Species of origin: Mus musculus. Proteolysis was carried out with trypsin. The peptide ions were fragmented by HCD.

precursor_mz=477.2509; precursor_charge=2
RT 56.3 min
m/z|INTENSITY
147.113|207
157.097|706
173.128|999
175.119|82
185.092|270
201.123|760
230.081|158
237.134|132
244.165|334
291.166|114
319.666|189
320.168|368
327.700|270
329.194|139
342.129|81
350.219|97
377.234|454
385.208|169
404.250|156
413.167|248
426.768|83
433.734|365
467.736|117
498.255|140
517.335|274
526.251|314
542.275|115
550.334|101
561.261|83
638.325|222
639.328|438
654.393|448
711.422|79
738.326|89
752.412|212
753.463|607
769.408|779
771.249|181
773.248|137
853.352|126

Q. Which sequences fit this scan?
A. {"SPPEDAIPK": "99%"}

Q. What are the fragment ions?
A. {"y1 +K": 147.11, "y2 +P": 244.17, "y7": 769.41, "y7^2": 385.21, "y8^2 +P": 433.73, "b2 +SP": 185.09, "a2": 157.10, "int. PED": 342.13, "int. PEDA": 413.17, "int. PEDAI": 526.25}